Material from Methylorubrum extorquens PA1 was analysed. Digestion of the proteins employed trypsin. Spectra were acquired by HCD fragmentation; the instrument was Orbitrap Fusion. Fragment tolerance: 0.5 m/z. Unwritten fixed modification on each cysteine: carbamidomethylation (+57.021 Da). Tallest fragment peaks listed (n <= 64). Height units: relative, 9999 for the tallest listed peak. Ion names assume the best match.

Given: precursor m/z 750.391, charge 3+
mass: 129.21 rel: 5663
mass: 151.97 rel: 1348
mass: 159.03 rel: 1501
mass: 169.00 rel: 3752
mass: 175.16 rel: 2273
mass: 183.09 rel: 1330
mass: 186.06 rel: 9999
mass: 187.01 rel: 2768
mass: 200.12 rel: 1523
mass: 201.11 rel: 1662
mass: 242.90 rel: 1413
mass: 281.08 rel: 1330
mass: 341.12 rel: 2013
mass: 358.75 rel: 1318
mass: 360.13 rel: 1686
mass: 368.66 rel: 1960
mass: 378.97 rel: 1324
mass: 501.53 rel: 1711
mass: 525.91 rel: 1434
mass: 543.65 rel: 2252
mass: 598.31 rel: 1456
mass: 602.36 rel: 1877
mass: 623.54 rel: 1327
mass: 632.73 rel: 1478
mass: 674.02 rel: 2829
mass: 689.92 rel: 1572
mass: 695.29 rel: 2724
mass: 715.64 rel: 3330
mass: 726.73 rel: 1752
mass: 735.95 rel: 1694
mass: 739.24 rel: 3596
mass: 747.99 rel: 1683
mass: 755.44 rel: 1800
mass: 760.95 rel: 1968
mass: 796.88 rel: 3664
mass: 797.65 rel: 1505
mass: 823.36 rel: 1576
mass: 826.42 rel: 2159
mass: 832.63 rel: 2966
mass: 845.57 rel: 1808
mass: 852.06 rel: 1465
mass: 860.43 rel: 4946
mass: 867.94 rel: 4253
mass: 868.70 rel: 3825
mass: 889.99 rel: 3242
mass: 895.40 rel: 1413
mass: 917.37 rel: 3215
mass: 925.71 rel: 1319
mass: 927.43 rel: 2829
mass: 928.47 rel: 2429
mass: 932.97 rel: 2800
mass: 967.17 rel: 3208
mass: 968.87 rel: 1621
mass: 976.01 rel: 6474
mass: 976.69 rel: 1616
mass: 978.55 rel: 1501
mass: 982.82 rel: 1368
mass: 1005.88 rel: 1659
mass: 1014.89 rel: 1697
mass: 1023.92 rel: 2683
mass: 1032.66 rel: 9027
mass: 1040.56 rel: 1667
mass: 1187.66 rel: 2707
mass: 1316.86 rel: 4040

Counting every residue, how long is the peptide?
20 residues in total.

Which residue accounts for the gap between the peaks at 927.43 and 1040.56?
The residue mass of leucine or isoleucine (L/I) is 113.08, which matches the gap of 113.13.

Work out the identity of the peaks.
mz,ion
175.16,y(1)+
501.53,y(4)+
602.36,y(5)+
739.24,y(6)+
826.42,y(7)+
927.43,y(8)+
1040.56,y(9)+
1187.66,y(10)+
1316.86,y(11)+
715.64,y(12)++
796.88,y(13)++
832.63,y(14)++
867.94,y(15)++
932.97,y(16)++
976.01,y(17)++
1032.66,y(18)++
186.06,b(2)+
967.17,y(17)-H2O++
169.00,b(2)-NH3+
281.08,b(3)-H2O+

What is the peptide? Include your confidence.
GQLSEAAYLEFLTSHTNVIR
Assignment confidence: 99%

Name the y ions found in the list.
y1, y4, y5, y6, y7, y8, y9, y10, y11, y12, y13, y14, y15, y16, y17 and y18.

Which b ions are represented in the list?
b2.